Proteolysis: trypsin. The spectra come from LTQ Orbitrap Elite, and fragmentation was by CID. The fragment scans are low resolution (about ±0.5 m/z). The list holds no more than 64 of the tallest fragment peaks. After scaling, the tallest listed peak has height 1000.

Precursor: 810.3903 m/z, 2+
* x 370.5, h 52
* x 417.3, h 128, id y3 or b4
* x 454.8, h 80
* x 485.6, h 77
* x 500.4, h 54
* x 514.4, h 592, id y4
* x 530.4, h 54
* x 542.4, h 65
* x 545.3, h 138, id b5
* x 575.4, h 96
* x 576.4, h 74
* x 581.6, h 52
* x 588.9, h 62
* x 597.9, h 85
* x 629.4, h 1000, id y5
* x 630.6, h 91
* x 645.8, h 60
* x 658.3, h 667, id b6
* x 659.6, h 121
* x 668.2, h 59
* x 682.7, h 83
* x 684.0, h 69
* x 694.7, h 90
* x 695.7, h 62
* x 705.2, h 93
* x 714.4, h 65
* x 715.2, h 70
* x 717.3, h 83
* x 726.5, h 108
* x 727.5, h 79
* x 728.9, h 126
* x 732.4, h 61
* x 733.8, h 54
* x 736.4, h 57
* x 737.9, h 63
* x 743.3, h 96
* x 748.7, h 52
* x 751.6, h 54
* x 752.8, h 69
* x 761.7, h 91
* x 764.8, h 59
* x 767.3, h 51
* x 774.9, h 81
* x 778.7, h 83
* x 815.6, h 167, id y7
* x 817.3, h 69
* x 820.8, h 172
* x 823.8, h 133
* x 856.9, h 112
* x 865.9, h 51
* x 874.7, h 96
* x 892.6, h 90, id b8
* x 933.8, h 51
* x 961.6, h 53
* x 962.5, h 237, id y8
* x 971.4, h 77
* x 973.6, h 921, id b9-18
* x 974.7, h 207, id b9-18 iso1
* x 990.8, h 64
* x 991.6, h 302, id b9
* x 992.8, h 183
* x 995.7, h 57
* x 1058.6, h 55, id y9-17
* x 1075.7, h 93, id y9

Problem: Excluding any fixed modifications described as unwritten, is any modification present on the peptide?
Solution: Yep: acetylation on the N-terminus.

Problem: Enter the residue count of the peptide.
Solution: It contains 14 residues.

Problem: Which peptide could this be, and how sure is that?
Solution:
1) (+42.01)-MDAGQLFSVDPLER (secure, 99%)

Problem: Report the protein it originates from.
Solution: Uncharacterized protein (LOC123113257, A0A3B6LT00, Triticum aestivum), residues 1 to 14 (shared; other genes: 2).

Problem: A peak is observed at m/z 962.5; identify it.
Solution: Ion y8 is the peak at m/z 962.5: the last 8 residues (FSVDPLER), charge 1+.